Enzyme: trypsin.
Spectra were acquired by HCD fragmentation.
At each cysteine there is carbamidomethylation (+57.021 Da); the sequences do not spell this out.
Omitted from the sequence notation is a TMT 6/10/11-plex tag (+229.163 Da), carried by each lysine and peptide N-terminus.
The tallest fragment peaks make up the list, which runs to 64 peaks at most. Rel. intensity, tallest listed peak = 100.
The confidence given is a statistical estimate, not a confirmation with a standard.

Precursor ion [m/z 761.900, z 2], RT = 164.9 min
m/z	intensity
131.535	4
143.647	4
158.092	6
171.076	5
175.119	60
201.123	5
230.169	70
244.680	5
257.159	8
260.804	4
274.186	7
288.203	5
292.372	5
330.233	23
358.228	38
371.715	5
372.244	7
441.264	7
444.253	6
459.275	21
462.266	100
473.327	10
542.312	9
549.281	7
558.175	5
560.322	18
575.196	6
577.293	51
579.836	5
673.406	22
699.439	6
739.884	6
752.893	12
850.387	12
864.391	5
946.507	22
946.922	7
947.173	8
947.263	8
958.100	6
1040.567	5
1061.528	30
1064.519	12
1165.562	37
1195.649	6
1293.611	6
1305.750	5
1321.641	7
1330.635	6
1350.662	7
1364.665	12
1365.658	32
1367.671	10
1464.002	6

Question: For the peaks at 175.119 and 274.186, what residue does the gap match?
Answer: The spacing comes out at 99.067. That corresponds to valine (V), residue mass 99.068.

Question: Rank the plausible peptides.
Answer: QTTLSADDSTVR (confident)

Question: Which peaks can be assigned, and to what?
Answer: 158.092: y1-NH3; 175.119: y1; 201.123: internal LS; 230.169: cleaved tag; 257.159: y2-NH3; 274.186: y2; 330.233: a1; 358.228: b1; 441.264: b2-H2O; 444.253: y4-H2O; 459.275: b2; 462.266: y4; 542.312: b3-H2O; 560.322: b3; 577.293: y5; 673.406: b4; 752.893: parent-H2O(2+); 850.387: y8; 946.507: b7; 1061.528: b8; 1064.519: y10; 1165.562: y11

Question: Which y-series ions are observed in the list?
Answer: y1, y2, y4, y5, y8, y10 and y11.